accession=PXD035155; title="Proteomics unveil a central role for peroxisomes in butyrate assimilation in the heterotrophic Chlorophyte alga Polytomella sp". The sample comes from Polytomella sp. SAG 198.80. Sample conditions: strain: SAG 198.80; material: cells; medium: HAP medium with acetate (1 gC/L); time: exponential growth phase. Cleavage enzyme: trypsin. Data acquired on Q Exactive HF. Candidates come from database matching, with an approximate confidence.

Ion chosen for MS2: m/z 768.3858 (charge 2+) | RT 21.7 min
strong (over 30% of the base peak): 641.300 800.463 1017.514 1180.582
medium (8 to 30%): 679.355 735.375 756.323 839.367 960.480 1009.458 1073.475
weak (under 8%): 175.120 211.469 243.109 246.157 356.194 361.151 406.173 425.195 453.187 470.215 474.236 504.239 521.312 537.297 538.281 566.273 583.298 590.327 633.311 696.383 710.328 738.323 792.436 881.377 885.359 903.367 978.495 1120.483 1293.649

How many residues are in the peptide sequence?
15 residues in total.

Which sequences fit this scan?
GGQIYGC(cam)PIGGTISR (prob. 99%)

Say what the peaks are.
{"175.12": "y1", "243.11": "b3", "356.19": "b4", "590.33": "y6", "800.46": "y8", "1017.51": "y10", "1180.58": "y11", "1293.65": "y12"}

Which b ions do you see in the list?
b3 and b4.

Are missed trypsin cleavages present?
None present.

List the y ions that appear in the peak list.
y1, y6, y8, y10, y11 and y12.

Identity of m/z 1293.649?
The ion observed at m/z 1293.649 is y12. It represents the last 12 residues (IYGCPIGGTISR), charge 1+.